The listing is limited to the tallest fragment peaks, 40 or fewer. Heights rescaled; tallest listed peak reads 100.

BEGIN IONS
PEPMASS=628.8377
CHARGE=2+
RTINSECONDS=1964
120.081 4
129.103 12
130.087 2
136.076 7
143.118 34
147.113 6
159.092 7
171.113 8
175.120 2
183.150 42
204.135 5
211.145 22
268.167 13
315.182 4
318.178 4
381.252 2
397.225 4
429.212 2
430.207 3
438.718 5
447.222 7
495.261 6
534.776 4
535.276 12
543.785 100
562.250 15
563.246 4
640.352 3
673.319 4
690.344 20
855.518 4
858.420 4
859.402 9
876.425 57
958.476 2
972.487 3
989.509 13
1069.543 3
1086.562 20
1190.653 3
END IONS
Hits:
1) GLPIWKDENGK - 0.99
PTMs: none
Formula: C57H89N15O17
Precursor error: +3.8 ppm
Precursor neutral mass: 1255.661 Da
Termini: one end was not made by the enzyme
Order not fixed by the main ion series: G1-L2
Ion assignments: y1-H2O at 129.103, y1-NH3 at 130.087, a2 at 143.118, y1 at 147.113, immonium W at 159.092, b2 at 171.113, int. LP-CO at 183.150, y2 at 204.135, int. LP at 211.145, b3 at 268.167, int. WK at 315.182, y3 at 318.178, b4 at 381.252, int. PIW at 397.225, y4-H2O at 429.212, y7-NH3++ at 430.207, y7++ at 438.718, y4 at 447.222, y8++ at 495.261, y9-H2O++ at 534.776, y9-NH3++ at 535.276, y9++ at 543.785, y5 at 562.250, int. PIWKD at 640.352, y6-NH3 at 673.319, y6 at 690.344, y7-H2O at 858.420, y7-NH3 at 859.402, y7 at 876.425, y8-NH3 at 972.487, y8 at 989.509, y9-NH3 at 1069.543, y9 at 1086.562

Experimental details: Sample origin: Desulfofundulus sp. TPOSR. The sample: strain: TPOSR (DSM 110707); genome: GCF_011393055.1; material: cells; treatment: lactate (20 mM) as electron donor; time: mid-exponential phase. Digestion of the proteins employed trypsin. Recorded with HCD fragmentation (instrument: Orbitrap Exploris 480).